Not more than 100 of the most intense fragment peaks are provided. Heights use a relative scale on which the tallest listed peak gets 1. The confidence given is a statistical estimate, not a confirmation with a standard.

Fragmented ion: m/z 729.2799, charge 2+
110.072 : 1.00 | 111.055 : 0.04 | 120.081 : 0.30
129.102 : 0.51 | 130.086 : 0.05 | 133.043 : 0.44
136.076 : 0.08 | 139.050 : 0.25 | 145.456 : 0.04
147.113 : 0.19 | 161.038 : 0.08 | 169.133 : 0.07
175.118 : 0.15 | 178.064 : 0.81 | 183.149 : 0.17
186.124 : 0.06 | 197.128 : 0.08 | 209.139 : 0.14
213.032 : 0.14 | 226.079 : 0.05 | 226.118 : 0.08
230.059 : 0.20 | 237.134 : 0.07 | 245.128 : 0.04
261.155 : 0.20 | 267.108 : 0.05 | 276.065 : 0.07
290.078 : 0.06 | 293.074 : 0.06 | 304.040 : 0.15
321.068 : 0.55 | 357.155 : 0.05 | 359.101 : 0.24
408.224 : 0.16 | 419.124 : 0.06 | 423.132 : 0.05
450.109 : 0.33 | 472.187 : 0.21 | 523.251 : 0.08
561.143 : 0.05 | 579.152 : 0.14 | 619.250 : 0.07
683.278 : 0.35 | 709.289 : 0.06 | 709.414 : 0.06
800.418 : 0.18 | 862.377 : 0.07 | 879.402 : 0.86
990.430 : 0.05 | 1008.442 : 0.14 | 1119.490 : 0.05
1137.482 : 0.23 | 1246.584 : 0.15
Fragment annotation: imm(F) 120.081, y1-H2O 129.102, y1-NH3 130.086, a1 133.043, y1 147.113, int. PV-CO 169.133, int. PV 197.128, y2 261.155, int. C(cam)D 276.065, int. C(cam)E 290.078, a2 293.074, b2 321.068, y3 408.224, int. C(cam)EE 419.124, int. C(cam)DF 423.132, b3 450.109, int. PVC(cam)D 472.187, y4 523.251, b4-H2O 561.143, b4 579.152, int. PVC(cam)DF 619.250, y5 683.278, y7-NH3 862.377, y7 879.402, y8-H2O 990.430, y8 1008.442, y9 1137.482
Candidate sequences: {"C(cam)C(cam)EEPVC(cam)DFNK": "99%"}
Modifications: carbamidomethylation on C1, carbamidomethylation on C2 and carbamidomethylation on C7
Molecular formula: C58H88N16O22S3
Cleavages seen: 8 of 10
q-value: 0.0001
Protein: Uncharacterized protein (DPMN_176532, A0A9D4E9N2)
Protein positions: 1141-1151
Taxon: Dreissena polymorpha
Neutral mass: 1456.545 Da
Order taken from the database: P5-V6

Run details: Organism: Dreissena polymorpha. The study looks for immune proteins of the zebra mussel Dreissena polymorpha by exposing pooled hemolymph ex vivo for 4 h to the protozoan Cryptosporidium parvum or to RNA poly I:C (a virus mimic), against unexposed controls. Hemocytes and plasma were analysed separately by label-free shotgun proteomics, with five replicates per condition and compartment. The peptides come from proteins digested with trypsin. Mass spectrometer: Q Exactive HF.